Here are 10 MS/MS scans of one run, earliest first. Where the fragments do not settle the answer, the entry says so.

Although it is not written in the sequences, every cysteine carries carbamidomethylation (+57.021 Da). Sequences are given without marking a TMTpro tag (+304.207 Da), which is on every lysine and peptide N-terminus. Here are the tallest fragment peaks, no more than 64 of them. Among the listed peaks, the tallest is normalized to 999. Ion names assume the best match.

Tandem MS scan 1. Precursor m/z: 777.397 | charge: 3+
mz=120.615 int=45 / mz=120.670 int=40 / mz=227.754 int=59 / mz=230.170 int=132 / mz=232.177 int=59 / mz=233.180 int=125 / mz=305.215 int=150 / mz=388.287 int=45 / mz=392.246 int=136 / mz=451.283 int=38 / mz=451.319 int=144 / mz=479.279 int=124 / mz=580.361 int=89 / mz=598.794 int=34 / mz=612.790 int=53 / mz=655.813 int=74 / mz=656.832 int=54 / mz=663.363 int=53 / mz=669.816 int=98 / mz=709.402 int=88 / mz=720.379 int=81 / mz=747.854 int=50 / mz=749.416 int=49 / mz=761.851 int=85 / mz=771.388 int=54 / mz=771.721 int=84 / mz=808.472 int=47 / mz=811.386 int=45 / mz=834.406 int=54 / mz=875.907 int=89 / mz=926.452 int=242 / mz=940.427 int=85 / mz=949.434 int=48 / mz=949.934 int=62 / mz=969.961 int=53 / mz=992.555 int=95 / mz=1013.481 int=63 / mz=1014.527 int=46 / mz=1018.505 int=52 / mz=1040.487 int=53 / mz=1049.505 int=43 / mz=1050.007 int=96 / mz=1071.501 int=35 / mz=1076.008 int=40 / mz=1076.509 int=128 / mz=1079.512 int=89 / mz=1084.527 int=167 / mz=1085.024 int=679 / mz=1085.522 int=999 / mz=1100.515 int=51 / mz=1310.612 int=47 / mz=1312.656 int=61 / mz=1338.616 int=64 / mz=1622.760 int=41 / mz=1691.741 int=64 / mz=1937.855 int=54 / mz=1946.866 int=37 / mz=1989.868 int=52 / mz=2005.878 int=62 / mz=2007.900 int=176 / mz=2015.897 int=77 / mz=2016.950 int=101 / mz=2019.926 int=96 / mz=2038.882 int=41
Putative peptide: no confident match

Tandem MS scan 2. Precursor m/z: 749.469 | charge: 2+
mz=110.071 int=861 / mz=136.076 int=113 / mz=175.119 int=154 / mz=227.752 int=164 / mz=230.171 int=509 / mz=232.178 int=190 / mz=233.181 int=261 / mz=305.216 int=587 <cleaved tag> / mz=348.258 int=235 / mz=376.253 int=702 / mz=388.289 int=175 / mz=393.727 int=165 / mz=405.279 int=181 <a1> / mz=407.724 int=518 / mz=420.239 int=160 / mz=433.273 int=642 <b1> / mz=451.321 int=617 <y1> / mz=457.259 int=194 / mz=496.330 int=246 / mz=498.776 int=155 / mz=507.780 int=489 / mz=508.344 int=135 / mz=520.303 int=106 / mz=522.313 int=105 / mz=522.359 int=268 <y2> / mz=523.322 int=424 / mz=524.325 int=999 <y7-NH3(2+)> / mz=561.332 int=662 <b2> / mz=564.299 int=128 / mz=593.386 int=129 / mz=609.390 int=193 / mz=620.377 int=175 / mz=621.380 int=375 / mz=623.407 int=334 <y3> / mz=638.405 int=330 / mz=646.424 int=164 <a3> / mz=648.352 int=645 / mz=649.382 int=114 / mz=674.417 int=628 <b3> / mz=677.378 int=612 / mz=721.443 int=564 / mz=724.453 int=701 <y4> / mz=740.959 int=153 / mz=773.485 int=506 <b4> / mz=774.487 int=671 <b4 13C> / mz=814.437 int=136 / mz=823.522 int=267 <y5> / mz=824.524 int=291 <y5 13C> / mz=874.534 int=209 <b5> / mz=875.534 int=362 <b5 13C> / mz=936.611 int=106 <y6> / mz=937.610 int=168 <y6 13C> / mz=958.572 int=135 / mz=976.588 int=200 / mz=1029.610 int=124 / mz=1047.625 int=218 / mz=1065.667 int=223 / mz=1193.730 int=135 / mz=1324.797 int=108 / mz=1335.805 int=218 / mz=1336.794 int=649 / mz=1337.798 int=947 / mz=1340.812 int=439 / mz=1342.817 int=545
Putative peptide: QQLVTTAK isolated at M+1 (prob. 0.99)
Mods: only the fixed ones
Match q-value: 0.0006

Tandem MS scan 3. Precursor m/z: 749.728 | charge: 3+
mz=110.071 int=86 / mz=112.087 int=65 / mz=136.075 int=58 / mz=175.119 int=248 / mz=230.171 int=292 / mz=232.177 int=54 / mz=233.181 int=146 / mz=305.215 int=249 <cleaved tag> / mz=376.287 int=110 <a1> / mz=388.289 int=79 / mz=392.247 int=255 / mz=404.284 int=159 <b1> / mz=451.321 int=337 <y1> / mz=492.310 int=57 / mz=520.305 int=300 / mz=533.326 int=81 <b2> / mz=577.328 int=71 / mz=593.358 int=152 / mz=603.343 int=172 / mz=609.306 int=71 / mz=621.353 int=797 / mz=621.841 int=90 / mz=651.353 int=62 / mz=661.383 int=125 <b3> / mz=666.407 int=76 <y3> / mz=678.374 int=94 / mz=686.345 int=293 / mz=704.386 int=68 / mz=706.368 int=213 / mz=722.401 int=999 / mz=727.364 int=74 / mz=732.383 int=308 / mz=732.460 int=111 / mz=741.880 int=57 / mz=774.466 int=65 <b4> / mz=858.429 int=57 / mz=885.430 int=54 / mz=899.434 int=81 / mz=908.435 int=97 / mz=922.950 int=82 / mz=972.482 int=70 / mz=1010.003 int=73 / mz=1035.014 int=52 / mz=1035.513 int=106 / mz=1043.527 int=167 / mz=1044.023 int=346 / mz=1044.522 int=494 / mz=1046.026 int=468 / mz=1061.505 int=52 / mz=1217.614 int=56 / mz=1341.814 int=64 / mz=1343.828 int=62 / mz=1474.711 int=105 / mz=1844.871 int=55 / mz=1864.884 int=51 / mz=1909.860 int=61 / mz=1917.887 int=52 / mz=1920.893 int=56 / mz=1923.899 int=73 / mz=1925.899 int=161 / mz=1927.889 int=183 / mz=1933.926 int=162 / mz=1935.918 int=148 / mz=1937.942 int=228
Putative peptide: VEQLGAEGNVEESQK + a sodium ion in place of a proton (+21.982 Da) (site open) (prob. 0.40)

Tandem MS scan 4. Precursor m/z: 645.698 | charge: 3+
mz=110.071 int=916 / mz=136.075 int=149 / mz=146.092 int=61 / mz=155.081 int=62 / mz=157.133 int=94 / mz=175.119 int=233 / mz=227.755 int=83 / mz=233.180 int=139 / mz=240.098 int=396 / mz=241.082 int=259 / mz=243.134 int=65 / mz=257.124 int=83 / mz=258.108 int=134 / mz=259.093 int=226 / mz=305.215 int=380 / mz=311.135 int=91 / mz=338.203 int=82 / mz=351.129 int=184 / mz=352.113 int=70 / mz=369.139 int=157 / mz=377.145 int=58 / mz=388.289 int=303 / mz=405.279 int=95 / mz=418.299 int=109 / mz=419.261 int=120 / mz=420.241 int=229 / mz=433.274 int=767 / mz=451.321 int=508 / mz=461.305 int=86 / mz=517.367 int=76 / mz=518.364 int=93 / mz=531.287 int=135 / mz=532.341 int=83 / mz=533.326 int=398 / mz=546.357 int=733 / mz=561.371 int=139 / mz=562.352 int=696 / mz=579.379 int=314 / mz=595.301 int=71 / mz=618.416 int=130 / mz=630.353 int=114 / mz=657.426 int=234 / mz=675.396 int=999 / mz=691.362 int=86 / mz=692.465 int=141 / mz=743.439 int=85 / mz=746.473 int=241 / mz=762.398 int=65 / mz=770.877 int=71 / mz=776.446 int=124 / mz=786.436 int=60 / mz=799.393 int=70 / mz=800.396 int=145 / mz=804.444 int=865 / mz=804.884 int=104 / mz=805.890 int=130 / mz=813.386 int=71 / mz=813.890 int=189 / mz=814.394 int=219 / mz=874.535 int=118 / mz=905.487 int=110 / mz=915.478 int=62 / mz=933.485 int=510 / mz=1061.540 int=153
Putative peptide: no peptide assigned

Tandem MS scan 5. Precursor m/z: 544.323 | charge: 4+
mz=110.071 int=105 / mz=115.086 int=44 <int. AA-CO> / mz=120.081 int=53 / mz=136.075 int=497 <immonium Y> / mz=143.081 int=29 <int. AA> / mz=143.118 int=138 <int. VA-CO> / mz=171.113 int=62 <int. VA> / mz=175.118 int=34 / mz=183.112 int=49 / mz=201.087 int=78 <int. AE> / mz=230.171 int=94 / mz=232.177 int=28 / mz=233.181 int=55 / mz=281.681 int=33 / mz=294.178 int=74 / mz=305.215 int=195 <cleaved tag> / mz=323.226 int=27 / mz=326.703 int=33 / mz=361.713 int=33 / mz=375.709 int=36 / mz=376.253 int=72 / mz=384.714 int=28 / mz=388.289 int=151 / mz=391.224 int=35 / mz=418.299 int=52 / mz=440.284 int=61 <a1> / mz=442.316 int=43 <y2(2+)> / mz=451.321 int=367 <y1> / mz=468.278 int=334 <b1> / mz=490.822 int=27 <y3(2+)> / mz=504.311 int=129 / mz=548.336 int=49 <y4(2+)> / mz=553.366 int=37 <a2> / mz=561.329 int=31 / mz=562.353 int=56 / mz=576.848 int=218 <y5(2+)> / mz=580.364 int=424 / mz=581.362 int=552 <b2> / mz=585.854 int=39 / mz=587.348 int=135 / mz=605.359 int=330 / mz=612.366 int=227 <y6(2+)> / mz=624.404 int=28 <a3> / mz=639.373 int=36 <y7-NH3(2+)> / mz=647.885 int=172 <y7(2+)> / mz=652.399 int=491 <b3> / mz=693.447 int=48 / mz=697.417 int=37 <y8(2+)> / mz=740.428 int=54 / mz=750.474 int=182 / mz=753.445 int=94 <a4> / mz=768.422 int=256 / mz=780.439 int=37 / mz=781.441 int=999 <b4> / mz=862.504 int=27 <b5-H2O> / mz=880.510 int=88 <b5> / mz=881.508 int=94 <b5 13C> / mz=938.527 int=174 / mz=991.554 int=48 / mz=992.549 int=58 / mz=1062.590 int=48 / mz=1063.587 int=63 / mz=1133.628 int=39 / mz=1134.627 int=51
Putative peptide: YLAEVAAGDD(-18.01)KK (prob. 0.85); or YLAEVAAGD(-18.01)DKK (prob. 0.05)
Mods: dehydration on D10
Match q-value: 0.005

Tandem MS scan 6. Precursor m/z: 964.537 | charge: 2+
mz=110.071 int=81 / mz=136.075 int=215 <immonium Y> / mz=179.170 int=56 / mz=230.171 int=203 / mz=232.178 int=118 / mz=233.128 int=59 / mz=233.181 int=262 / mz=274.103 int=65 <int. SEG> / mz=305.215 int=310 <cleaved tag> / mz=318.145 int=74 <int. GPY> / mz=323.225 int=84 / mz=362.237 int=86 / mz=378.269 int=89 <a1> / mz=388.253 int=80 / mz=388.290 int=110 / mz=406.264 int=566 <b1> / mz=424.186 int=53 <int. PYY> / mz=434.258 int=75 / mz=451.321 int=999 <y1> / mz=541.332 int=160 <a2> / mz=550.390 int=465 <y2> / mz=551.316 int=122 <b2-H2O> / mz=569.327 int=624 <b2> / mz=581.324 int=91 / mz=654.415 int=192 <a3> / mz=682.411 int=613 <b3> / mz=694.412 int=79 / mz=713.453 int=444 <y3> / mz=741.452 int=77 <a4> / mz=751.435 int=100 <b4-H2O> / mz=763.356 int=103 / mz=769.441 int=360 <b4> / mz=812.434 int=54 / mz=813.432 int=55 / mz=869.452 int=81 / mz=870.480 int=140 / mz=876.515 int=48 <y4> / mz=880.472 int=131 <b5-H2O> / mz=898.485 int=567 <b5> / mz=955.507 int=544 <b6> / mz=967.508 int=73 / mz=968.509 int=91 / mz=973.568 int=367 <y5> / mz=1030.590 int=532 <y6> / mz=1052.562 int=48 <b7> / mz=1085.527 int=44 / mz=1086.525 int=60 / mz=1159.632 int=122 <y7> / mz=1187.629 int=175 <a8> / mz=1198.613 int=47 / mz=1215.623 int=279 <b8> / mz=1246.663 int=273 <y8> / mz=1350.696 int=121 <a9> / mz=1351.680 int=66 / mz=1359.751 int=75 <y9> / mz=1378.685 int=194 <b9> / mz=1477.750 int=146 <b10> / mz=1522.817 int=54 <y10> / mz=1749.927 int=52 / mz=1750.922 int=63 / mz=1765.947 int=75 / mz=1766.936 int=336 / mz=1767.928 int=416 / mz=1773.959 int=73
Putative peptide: TYLSEGPYYVK (prob. 0.99)
Mods: only the fixed ones
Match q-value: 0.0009

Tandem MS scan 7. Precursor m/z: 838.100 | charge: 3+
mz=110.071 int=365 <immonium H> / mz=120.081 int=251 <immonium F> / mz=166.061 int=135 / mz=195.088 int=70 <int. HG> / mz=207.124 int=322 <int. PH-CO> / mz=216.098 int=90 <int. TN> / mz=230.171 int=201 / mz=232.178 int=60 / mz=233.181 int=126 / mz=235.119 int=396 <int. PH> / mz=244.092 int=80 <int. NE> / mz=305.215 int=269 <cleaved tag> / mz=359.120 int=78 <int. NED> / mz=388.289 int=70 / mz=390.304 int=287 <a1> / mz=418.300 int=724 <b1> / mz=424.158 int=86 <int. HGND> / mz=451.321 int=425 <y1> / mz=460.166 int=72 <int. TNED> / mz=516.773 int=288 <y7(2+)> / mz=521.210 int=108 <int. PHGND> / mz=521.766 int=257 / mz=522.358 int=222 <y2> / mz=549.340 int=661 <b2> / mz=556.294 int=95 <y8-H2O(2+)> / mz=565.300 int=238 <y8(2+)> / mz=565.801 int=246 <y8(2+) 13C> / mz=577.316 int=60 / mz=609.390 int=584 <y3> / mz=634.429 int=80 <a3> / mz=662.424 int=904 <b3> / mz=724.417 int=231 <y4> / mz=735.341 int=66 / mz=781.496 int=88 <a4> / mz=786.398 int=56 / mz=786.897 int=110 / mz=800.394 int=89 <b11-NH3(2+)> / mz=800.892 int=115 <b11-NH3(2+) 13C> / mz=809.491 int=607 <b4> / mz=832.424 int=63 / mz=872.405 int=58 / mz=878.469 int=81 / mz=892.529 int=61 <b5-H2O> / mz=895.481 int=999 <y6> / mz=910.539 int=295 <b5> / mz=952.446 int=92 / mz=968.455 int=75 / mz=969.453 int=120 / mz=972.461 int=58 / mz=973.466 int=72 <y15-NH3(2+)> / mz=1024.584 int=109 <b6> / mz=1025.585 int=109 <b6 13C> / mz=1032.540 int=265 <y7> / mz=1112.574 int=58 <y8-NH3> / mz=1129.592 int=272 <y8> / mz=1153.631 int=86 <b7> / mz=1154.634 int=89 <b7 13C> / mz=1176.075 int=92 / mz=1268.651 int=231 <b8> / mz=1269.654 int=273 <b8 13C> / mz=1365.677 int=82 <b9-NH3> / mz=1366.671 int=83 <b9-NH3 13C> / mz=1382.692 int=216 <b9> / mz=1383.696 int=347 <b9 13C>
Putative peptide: IMLFTNEDNPHGNDSAK isolated at M+1 (prob. 0.90)
Mods: only the fixed ones

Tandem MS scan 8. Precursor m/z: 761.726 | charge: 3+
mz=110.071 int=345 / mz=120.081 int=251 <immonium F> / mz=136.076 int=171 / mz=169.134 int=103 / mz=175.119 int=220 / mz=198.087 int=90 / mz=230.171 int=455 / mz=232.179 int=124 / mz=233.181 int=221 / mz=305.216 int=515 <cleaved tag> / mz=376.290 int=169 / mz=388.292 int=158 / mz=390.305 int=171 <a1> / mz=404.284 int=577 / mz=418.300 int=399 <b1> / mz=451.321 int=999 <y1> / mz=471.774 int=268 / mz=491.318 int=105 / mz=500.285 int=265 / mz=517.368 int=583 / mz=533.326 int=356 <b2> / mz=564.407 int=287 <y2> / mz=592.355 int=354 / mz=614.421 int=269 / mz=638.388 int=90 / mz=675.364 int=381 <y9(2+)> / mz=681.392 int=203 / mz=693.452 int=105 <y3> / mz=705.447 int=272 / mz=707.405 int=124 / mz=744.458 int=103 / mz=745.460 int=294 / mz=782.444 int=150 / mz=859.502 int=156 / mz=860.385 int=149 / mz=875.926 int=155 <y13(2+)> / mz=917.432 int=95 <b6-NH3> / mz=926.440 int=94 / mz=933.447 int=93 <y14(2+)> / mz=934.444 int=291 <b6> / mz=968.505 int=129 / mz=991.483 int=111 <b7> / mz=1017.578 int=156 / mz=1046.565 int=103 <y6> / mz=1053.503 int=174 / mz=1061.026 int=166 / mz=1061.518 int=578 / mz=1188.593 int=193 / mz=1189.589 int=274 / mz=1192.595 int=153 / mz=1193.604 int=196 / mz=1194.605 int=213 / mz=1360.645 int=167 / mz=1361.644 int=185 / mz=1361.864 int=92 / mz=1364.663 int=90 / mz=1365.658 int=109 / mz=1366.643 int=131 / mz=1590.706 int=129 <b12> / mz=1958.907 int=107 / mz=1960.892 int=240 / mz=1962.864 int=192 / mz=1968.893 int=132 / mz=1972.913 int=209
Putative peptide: IDNDGDGFVTTEELK plus a sodium ion in place of a proton (+21.982 Da), site not determined (prob. 0.90)

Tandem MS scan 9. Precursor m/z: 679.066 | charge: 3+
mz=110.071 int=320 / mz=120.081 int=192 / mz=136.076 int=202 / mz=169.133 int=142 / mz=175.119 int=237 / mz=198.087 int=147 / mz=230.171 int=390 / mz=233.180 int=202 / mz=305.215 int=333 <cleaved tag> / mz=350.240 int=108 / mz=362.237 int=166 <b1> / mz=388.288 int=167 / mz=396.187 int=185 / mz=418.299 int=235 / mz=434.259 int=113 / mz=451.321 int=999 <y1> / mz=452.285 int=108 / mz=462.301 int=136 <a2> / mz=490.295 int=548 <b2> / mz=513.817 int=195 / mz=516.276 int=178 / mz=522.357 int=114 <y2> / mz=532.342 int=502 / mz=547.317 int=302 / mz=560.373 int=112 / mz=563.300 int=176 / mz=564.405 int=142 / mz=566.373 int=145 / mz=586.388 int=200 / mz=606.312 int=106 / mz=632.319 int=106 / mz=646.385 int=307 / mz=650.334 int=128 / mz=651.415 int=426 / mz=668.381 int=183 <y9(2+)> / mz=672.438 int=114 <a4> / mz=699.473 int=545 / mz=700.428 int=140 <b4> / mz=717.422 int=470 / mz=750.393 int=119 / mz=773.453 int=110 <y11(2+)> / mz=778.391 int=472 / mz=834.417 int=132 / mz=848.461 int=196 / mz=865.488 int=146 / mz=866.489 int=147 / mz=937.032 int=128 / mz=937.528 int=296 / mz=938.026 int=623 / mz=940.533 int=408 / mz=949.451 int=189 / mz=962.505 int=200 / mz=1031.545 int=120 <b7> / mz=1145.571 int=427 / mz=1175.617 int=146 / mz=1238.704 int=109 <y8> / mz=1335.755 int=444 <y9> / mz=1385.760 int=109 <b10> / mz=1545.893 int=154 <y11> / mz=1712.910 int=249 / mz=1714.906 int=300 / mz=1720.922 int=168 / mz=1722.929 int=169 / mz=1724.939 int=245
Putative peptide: GQPLPPDLLQQAK plus a sodium ion in place of a proton (+21.982 Da), site not determined (prob. 0.90)

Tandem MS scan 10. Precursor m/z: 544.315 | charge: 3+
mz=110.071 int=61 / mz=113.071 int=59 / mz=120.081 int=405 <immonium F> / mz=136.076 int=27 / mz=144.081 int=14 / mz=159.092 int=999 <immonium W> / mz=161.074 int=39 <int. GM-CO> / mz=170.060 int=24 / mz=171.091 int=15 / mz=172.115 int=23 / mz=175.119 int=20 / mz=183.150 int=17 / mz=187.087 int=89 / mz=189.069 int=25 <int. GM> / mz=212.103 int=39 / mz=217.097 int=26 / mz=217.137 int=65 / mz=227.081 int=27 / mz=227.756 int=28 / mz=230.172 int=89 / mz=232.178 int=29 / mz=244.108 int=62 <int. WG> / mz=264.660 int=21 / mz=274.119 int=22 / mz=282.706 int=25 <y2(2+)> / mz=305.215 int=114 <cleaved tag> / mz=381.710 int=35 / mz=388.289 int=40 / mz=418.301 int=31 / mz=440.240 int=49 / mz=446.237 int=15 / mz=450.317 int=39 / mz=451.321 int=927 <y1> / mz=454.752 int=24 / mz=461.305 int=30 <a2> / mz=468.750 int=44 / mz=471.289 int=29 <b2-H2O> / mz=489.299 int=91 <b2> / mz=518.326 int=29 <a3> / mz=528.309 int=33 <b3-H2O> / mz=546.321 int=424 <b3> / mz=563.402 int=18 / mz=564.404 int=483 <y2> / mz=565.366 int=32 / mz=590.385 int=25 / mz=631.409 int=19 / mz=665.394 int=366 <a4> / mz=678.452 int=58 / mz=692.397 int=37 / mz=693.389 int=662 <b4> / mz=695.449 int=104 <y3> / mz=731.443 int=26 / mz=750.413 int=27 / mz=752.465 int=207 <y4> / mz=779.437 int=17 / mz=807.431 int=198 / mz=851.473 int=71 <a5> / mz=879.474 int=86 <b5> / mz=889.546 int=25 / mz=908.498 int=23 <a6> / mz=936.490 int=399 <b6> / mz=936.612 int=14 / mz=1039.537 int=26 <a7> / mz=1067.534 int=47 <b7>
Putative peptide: PSGFWGMIK (prob. 0.99)
Mods: only the fixed ones
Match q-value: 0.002

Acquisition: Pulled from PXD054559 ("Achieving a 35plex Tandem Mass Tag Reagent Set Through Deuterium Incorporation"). The sample was sourced from Homo sapiens. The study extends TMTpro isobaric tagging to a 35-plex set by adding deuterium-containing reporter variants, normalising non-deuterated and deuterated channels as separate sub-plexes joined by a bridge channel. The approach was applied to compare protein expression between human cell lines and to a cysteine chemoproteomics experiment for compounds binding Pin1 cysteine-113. Recorded for this sample: material: cells. Digested with trypsin. Fragmentation by HCD.